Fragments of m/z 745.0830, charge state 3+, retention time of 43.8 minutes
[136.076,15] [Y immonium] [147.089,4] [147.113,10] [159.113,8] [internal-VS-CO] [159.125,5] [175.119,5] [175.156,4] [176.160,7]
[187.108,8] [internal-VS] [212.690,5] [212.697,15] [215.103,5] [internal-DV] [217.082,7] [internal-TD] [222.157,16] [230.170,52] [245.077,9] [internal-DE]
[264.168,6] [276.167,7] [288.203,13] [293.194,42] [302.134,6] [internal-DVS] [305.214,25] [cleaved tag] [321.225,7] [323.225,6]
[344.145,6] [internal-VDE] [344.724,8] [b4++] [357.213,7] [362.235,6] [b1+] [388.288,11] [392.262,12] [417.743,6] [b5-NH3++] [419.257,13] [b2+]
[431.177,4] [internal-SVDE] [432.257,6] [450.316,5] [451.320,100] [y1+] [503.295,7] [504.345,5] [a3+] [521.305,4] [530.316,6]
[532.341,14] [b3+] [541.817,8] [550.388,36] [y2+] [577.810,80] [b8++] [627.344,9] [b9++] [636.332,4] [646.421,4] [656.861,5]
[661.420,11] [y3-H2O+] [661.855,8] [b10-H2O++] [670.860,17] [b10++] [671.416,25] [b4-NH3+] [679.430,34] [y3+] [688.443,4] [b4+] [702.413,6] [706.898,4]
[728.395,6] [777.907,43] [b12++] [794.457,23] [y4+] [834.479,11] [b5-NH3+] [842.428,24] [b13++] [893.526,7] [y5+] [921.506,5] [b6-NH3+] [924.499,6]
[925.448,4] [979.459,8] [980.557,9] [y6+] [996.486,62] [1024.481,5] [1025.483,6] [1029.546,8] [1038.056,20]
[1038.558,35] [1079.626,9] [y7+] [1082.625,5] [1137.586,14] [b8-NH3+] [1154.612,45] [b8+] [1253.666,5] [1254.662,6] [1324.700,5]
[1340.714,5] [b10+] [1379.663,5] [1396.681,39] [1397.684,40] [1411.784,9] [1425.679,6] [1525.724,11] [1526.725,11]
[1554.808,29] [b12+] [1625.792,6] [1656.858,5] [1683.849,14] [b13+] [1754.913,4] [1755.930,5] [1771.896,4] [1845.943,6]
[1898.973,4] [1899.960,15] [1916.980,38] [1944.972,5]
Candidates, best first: {"[TMTpro]-GGIRYSTDVSVDEVK[TMTpro]": "almost certain, 99%"}
PTMs: a TMTpro tag on the N-terminus and a TMTpro tag on K15 | Chemical formula: C85[13C]14H163N21[15N]4O32 | Theoretical neutral mass: 2232.2247 Da | Precursor mass error: +1.1 ppm | Matched intensity: 50% | Protein match: Glutamate dehydrogenase 1, mitochondrial (Glud1, P10860)

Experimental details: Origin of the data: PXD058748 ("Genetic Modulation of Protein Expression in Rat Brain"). Species sampled: Rattus norvegicus. Recorded for this sample: material: whole brain. The protease here was trypsin. Spectra were recorded on Orbitrap Fusion using HCD fragmentation.